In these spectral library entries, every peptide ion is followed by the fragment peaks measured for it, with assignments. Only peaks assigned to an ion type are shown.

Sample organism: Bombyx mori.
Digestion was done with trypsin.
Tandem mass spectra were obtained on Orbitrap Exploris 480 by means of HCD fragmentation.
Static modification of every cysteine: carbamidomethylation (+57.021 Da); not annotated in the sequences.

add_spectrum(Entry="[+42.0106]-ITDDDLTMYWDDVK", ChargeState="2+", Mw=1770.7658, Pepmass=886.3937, productMz=[159.092, 215.140, 217.081, 229.120, 229.155, 239.139, 246.182, 257.150, 346.090, 350.149, 354.167, 361.208, 372.177, 417.141, 476.236, 487.205, 580.204, 584.219, 602.230, 662.316, 798.354, 816.361, 825.379, 956.419, 1057.467, 1170.556, 1285.576, 1400.611, 1515.634, 1616.684], abundance=[282, 134, 167, 143, 995, 817, 487, 788, 183, 156, 167, 333, 190, 229, 607, 218, 321, 244, 962, 965, 397, 157, 884, 665, 1000, 333, 250, 257, 596, 343], ion=["W immonium", "internal-LT", "internal-TD", "internal-DL", "a2", "b2-H2O", "y2", "b2", "internal-DDD", "internal-YW", "b3-H2O", "y3", "b3", "internal-WDD", "y4", "b4", "internal-YWDD", "b5-H2O", "b5", "y5", "b7-H2O", "b7", "y6", "y7", "y8", "y9", "y10", "y11", "y12", "y13"])
Probability: 0.85

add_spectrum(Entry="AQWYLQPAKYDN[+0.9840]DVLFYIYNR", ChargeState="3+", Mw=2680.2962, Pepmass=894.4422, productMz=[200.103, 200.138, 242.151, 249.160, 272.134, 277.157, 283.144, 289.163, 297.192, 311.139, 322.155, 350.150, 386.183, 405.214, 435.197, 452.227, 460.260, 463.235, 521.253, 549.245, 565.311, 575.281, 591.296, 662.329, 690.312, 728.374, 790.392, 862.425, 875.443, 946.467, 988.528, 1001.494, 1001.989, 1087.596, 1148.569, 1202.622, 1241.607, 1317.652, 1432.682, 1595.742, 1723.851, 1891.927], abundance=[1000, 170, 117, 175, 62, 117, 68, 85, 297, 60, 350, 366, 439, 83, 83, 328, 97, 123, 82, 174, 351, 158, 100, 156, 117, 707, 91, 108, 844, 350, 501, 137, 238, 268, 72, 323, 101, 382, 300, 397, 62, 240], ion=["b2", "internal-AK", "internal-LQ", "internal-YL-CO", "y2-NH3", "internal-YL", "internal-FY-CO", "y2", "internal-PAK", "internal-FY", "internal-WY-CO", "internal-WY", "b3", "internal-YLQ", "y3-NH3", "y3", "internal-PAKY", "internal-WYL", "a4", "b4", "y4", "internal-PAKYD", "internal-QWYL", "b5", "internal-PAKYDN[+0.9840]", "y5", "b6", "y13(2+)", "y6", "y15(2+)", "y7", "y16-H2O(2+)", "y16-NH3(2+)", "y8", "y18(2+)", "y9", "y19(2+)", "y10", "y11", "y12", "y13", "y15"])
Probability: 0.99